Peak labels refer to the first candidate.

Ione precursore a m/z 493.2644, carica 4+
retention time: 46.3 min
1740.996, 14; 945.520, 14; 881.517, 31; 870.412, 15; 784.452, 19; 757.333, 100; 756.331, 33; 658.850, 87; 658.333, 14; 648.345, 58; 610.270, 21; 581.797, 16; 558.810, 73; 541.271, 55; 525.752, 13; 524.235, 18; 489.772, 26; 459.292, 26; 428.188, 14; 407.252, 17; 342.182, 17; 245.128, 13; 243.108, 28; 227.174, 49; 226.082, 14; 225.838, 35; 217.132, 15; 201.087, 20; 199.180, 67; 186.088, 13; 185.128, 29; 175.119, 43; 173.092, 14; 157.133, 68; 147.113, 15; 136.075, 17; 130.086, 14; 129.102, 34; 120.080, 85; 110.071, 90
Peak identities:
y1 +K	147.113
y4 +PSK	459.292
y9++	558.810
y11++ +AE	658.850
b2 +NQ	243.108
b4 +GQ	428.188
b5 +L	541.271
y1-H2O	129.102
y1-NH3	130.086
b2-NH3	226.082
int(PFYHL)	658.333
imm(H)	110.071
imm(F)	120.080
imm(Y)	136.075
Best match: NQGQLIAEPFYHLPSKK (0.90)
Modifications: none
Monoisotopic mass: 1969.0421 Da
Mass error: -6.9 ppm
Intensity explained: 42%
Bond coverage: 7 of 16
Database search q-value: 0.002
Protein match: Protein polybromo-1 (PBRM1, Q86U86)
Location: 399-415
Peptide ends: one end was not made by the enzyme
Order taken from the database: N1-Q2, G3-Q4, A7-E8, P9-L13, P14-K16

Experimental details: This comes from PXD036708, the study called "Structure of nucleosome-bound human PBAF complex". organism=Homo sapiens. Peptides were produced with trypsin as the protease. The instrument in this experiment was Q Exactive; ions were fragmented by HCD.